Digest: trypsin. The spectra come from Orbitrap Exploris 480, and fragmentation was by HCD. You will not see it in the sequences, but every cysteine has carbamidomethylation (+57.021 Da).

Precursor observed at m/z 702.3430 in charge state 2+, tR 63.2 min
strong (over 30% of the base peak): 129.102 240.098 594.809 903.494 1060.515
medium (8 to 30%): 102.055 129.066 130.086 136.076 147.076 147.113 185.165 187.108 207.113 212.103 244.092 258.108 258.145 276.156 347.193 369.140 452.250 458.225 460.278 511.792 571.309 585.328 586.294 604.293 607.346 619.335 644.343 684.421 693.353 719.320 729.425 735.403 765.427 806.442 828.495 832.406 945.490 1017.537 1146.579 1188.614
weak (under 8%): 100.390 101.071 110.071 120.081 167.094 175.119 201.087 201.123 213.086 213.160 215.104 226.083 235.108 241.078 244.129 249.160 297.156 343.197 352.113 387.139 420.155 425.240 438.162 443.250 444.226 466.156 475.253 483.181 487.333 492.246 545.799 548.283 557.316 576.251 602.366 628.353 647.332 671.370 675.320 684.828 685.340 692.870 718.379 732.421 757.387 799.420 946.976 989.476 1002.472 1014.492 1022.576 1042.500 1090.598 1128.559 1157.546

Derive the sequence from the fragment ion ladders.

At charge 2+, a precursor m/z of 702.3430 gives a neutral mass of 1402.671 Da.

The y-ion series, read from the C-terminus, with a start of 19.018 (water plus a proton):
y1 147.113: +128.095 = K
y2 276.156: +129.043 = E
y3 347.193: +71.037 = A
y4 460.278: +113.085 = L/I
y5 607.346: +147.068 = F
y6 735.403: +128.057 = Q
y7 806.442: +71.039 = A
y8 903.494: +97.052 = P
y9 1017.537: +114.043 = N
y10 1146.579: +129.042 = E
Final y -> MH+: 257.10 = perhaps A + W, or C(+57.02) + P, or E + Q (order unknown)

Together the steps give <gap 257.10>ENPAQFLAEK, with each open stretch written as its mass. L is written for L/I.

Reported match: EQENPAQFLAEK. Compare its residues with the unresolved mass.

EQ weighs 257.101, for the gap of 257.10.
Its calculated mass is 1402.673 Da, and the precursor gives 1402.671.

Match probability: 99%
Peak identities:
Q immonium 101.071
a1 102.055
F immonium 120.081
y1-H2O 129.102
y1-NH3 130.086
y1 147.113
b2-H2O 240.098
b2 258.108
y2-H2O 258.145
y2 276.156
internal PAQ 297.156
y3 347.193
b3-H2O 369.140
y4-NH3 443.250
internal PAQF 444.226
y8²⁺ 452.250
y4 460.278
b4-H2O 483.181
y5 607.346
y6-NH3 718.379
y6 735.403
y7 806.442
y8 903.494
y9 1017.537
y10-H2O 1128.559
y10 1146.579
Probable second peptide in the scan: DVKDILDEAQEK/2 at m/z 701.86, with b2 215.104, b3 343.197, b4 458.225, y4 475.253, b5 571.309, y5 604.293, y6 719.320, b7 799.420, y7 832.406, y8 945.490, y9 1060.515, y10 1188.614